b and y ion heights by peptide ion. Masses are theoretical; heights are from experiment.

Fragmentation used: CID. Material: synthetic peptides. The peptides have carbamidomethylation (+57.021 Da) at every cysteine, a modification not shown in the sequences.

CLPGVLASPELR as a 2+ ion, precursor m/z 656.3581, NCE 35
[
274.122;10 = b2
288.203;2 = y2
371.175;1 = b3
393.229;1 = y7 2+
417.246;1 = y3
428.196;1 = b4
471.274;1 = y9 2+
514.298;12 = y4
519.801;100 = y10 2+
527.265;17 = b5
576.343;1 = y11 2+
601.330;15 = y5
640.349;12 = b6
672.367;12 = y6
711.386;14 = b7
785.452;26 = y7
798.418;8 = b8
884.520;2 = y8
895.471;1 = b9
941.541;1 = y9
1024.513;1 = b10
1038.594;52 = y10
1137.597;1 = b11
1151.678;1 = y11
]

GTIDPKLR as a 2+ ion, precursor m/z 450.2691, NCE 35
[
159.076;6 = b2
175.119;4 = y1
257.179;25 = y4 2+
272.160;2 = b3
288.203;3 = y2
306.671;1 = b6 2+
314.692;7 = y5 2+
363.213;1 = b7 2+
371.235;33 = y6 2+
387.187;25 = b4
416.298;3 = y3
421.758;6 = y7 2+
484.240;3 = b5
513.351;100 = y4
612.335;1 = b6
628.378;32 = y5
725.419;4 = b7
741.462;12 = y6
842.509;1 = y7
]

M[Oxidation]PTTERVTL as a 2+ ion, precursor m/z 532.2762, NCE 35
[
233.150;14 = y2
245.095;37 = b2
309.184;1 = y5 2+
332.218;1 = y3
346.143;4 = b3
359.708;1 = y6 2+
366.671;4 = b6 2+
410.232;2 = y7 2+
416.205;13 = b7 2+
447.191;6 = b4
458.759;13 = y8 2+
466.729;100 = b8 2+
488.319;9 = y4
576.233;2 = b5
617.362;18 = y5
718.409;30 = y6
732.334;3 = b6
819.457;41 = y7
831.403;16 = b7
916.510;12 = y8
932.451;3 = b8
]

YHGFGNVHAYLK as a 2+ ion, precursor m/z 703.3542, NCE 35
[
260.197;2 = y2
301.130;37 = b2
358.151;7 = b3
388.180;1 = b7 2+
422.737;1 = y7 2+
423.260;4 = y3
451.248;1 = y8 2+
456.709;1 = b8 2+
492.228;4 = b9 2+
494.297;7 = y4
505.219;4 = b4
524.782;1 = y9 2+
553.293;5 = y10 2+
562.241;2 = b5
573.759;9 = b10 2+
621.823;34 = y11 2+
630.301;21 = b11 2+
631.356;9 = y5
676.284;3 = b6
730.425;3 = y6
775.352;6 = b7
844.468;3 = y7
901.489;16 = y8
912.411;8 = b8
983.448;7 = b9
1048.557;12 = y9
1105.579;100 = y10
1146.512;6 = b10
1242.638;1 = y11
1259.596;6 = b11
]

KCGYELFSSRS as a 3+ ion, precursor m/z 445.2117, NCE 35
[
145.070;1 = b2 2+
175.095;1 = y3 2+
218.611;3 = y4 2+
255.112;1 = b4 2+
262.151;2 = y2
289.133;1 = b2
292.145;28 = y5 2+
319.634;5 = b5 2+
346.154;1 = b3
349.183;16 = y3
376.176;24 = b6 2+
413.209;2 = y7 2+
436.215;71 = y4
493.226;11 = b8 2+
509.218;12 = b4
523.251;1 = y9 2+
536.742;2 = b9 2+
583.283;24 = y5
603.266;2 = y10 2+
614.793;100 = b10 2+
638.260;23 = b5
696.367;2 = y6
751.344;22 = b6
825.410;1 = y7
898.413;1 = b7
]

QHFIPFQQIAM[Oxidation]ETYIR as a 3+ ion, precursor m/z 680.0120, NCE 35
[
207.100;1 = b3 2+
226.137;2 = y3 2+
266.125;1 = b2
288.203;17 = y2
312.169;1 = b5 2+
341.182;1 = y5 2+
385.703;4 = b6 2+
413.193;3 = b3
414.700;9 = y6 2+
449.732;28 = b7 2+
450.218;28 = y7 2+
451.266;43 = y3
506.760;15 = y8 2+
513.761;45 = b8 2+
526.277;24 = b4
552.314;22 = y4
570.303;50 = b9 2+
570.790;30 = y9 2+
605.822;29 = b10 2+
623.330;13 = b5
634.819;11 = y10 2+
681.357;1 = y5
708.353;1 = y11 2+
743.861;28 = b12 2+
756.879;73 = y12 2+
770.398;9 = b6
794.385;45 = b13 2+
813.421;2 = y13 2+
828.392;32 = y6
875.917;31 = b14 2+
886.956;3 = y14 2+
898.457;11 = b7
899.429;100 = y7
932.459;71 = b15 2+
955.485;1 = y15 2+
1012.513;21 = y8
1026.516;11 = b8
1139.600;9 = b9
1140.572;13 = y9
1210.637;2 = b10
]

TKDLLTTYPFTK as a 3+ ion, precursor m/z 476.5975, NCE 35
[
147.113;3 = y1
173.092;1 = b3 2+
198.118;1 = y3 2+
230.150;6 = b2
246.644;11 = y4 2+
248.160;1 = y2
286.176;13 = b5 2+
328.176;25 = y5 2+
336.700;33 = b6 2+
345.177;2 = b3
378.700;67 = y6 2+
387.224;24 = b7 2+
395.229;25 = y3
429.224;75 = y7 2+
458.261;16 = b4
468.755;43 = b8 2+
485.766;1 = y8 2+
492.282;100 = y4
517.282;2 = b9 2+
542.308;1 = y9 2+
571.345;42 = b5
590.816;14 = b10 2+
599.821;5 = y10 2+
641.340;13 = b11 2+
655.345;56 = y5
663.869;2 = y11 2+
672.393;18 = b6
756.393;44 = y6
773.440;8 = b7
857.440;15 = y7
936.504;2 = b8
970.524;1 = y8
]

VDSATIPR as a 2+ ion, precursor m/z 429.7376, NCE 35
[
175.119;1 = y1
215.103;47 = b2
272.172;40 = y2
302.135;11 = b3
322.690;5 = y6 2+
373.172;15 = b4
380.203;1 = y7 2+
385.256;30 = y3
474.219;7 = b5
486.303;89 = y4
557.341;17 = y5
587.304;16 = b6
644.373;100 = y6
684.356;1 = b7
759.400;8 = y7
]

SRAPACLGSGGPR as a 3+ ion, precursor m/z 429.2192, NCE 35
[
158.092;1 = b3 2+
165.100;1 = y3 2+
175.119;3 = y1
193.611;1 = y4 2+
206.619;1 = b4 2+
237.127;4 = y5 2+
242.137;5 = b5 2+
244.140;2 = b2
265.638;5 = y6 2+
315.178;3 = b3
322.153;80 = b6 2+
322.180;80 = y7 2+
329.193;12 = y3
378.695;100 = b7 2+
386.215;29 = y4
402.195;6 = y8 2+
407.205;45 = b8 2+
412.230;7 = b4
450.721;33 = b9 2+
473.247;21 = y5
479.232;15 = b10 2+
483.267;12 = b5
486.240;3 = y10 2+
507.743;2 = b11 2+
521.759;2 = y11 2+
530.268;53 = y6
556.269;2 = b12 2+
643.298;31 = b6
643.352;31 = y7
756.382;8 = b7
803.383;1 = y8
813.404;1 = b8
]

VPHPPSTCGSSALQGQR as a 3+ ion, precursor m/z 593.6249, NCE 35
[
167.597;1 = b3 2+
175.119;4 = y1
197.128;1 = b2
216.124;1 = b4 2+
244.632;3 = y4 2+
301.174;10 = y5 2+
303.178;8 = y2
308.166;1 = b6 2+
334.187;8 = b3
336.693;4 = y6 2+
360.199;80 = y3
380.209;7 = y7 2+
423.725;3 = y8 2+
431.240;3 = b4
438.705;14 = b8 2+
452.236;8 = y9 2+
467.216;8 = b9 2+
488.258;97 = y4
510.732;25 = b10 2+
528.293;1 = b5
532.251;14 = y10 2+
554.248;26 = b11 2+
582.775;14 = y11 2+
601.342;72 = y5
626.291;1 = y12 2+
646.309;89 = b13 2+
672.379;34 = y6
674.817;3 = y13 2+
710.338;100 = b14 2+
716.373;5 = b7
723.344;17 = y14 2+
738.849;12 = b15 2+
759.411;25 = y7
791.873;3 = y15 2+
802.878;22 = b16 2+
840.400;3 = y16 2+
846.443;4 = y8
876.403;6 = b8
903.464;12 = y9
933.425;4 = b9
1020.457;6 = b10
1063.495;1 = y10
1107.489;3 = b11
1178.526;7 = b12
1291.610;4 = b13
]

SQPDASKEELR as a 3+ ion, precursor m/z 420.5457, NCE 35
[
175.119;1 = y1
209.126;1 = y3 2+
216.098;12 = b2
273.648;1 = y4 2+
288.203;1 = y2
313.151;1 = b3
337.695;1 = y5 2+
357.674;1 = b7 2+
381.211;1 = y6 2+
416.730;1 = y7 2+
417.246;1 = y3
428.178;1 = b4
474.243;1 = y8 2+
486.717;1 = b9 2+
499.215;1 = b5
522.770;100 = y9 2+
543.259;1 = b10 2+
546.288;1 = y4
586.247;1 = b6
586.799;1 = y10 2+
674.383;1 = y5
714.342;1 = b7
761.415;1 = y6
832.452;1 = y7
843.384;1 = b8
947.479;1 = y8
]